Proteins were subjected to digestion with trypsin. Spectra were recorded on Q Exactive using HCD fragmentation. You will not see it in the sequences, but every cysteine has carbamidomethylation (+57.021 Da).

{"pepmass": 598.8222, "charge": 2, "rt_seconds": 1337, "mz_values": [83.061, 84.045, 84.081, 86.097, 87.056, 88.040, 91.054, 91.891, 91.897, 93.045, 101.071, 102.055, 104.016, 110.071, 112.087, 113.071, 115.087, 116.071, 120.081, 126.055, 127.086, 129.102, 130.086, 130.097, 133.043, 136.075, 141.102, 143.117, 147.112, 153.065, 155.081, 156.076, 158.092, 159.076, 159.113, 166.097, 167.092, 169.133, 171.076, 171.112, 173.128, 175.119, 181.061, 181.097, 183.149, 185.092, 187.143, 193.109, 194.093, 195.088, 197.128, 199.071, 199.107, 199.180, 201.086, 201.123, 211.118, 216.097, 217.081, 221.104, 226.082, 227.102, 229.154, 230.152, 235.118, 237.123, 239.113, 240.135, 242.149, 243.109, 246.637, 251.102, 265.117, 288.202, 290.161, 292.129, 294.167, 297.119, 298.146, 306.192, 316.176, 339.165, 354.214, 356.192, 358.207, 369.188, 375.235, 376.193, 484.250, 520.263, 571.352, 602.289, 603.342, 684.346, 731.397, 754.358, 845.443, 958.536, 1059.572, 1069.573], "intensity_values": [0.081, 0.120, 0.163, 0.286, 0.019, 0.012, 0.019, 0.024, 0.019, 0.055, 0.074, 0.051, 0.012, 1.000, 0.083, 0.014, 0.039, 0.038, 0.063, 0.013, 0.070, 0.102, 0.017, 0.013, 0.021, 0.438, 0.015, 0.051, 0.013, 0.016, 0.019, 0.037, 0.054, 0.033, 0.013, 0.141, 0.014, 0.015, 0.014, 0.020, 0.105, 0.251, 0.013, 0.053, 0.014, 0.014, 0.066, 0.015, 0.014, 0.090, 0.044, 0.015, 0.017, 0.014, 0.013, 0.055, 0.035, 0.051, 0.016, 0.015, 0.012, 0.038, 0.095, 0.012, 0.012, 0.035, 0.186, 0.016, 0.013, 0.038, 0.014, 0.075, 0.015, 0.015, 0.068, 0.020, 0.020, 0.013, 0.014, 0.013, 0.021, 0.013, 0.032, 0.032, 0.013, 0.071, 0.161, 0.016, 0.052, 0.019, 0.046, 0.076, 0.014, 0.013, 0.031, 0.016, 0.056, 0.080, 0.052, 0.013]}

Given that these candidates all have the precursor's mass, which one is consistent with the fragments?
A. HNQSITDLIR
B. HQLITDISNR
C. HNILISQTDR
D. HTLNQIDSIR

D, that is, HTLNQIDSIR. Counting the matched b and y ions gives 3 for A, 3 for B, 2 for C and 9 for D.

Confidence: 0.99
Peak annotations: 84.045 is immonium Q-NH3, 86.097 is immonium L/I, 87.056 is immonium N, 88.040 is immonium D, 101.071 is immonium Q, 110.071 is immonium H, 112.087 is immonium R-NH3, 158.092 is y1-NH3, 175.119 is y1, 211.118 is a2, 221.104 is b2-H2O, 239.113 is b2, 288.202 is y2, 356.192 is int. LNQ, 358.207 is y3-NH3, 375.235 is y3, 603.342 is y5, 731.397 is y6, 845.443 is y7, 958.536 is y8, 1059.572 is y9